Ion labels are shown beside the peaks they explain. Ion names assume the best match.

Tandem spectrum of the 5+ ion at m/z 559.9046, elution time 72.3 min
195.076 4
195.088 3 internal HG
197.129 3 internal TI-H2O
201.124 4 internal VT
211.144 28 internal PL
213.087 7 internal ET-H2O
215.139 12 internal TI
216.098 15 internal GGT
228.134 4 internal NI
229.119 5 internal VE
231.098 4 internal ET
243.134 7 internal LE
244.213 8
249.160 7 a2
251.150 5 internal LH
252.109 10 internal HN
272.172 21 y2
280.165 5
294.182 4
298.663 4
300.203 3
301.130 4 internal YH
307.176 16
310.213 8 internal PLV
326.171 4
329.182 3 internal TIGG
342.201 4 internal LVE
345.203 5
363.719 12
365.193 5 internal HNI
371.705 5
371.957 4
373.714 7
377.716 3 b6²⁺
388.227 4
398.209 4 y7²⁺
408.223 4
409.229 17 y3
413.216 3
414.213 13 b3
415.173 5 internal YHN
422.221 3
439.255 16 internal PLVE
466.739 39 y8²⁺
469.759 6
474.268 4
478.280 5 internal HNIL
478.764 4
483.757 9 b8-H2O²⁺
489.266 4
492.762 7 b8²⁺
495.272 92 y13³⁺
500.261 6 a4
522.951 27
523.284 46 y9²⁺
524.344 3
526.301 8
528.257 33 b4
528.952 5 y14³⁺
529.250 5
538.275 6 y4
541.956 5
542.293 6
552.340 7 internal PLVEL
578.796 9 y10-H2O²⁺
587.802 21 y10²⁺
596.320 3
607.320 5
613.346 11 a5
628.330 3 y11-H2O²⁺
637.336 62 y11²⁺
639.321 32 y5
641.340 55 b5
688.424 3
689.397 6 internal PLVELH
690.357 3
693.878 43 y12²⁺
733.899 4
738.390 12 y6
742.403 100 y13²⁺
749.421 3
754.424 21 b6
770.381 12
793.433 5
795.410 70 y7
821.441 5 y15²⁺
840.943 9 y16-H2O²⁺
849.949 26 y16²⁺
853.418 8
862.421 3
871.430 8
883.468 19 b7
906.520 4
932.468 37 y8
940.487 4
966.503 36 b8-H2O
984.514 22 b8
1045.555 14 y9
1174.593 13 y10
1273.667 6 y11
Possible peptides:
- IYHNILETIGGTPLVELHGVTEHPR: 0.99
Formula: C126H199N35O37
Theoretical neutral mass: 2794.4766 Da
Matched intensity: 83%
Cleavages seen: 21 of 24
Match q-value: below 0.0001
Residues the ladder does not order: I1-H3, P24-R25

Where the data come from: Taxonomy: Entamoeba histolytica HM-1:IMSS. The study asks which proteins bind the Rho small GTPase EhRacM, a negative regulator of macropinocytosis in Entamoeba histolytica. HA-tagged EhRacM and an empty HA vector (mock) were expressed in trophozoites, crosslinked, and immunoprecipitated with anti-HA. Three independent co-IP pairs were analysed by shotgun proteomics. Conditions of this sample: strain: HM-1:IMSS; material: trophozoites; genotype: empty vector (pEhEx-HA mock); treatment: DSP crosslinking; medium: BIS medium; extract: anti-HA co-immunoprecipitation eluate. Proteins were subjected to digestion with trypsin. Acquired on Orbitrap Fusion Lumos.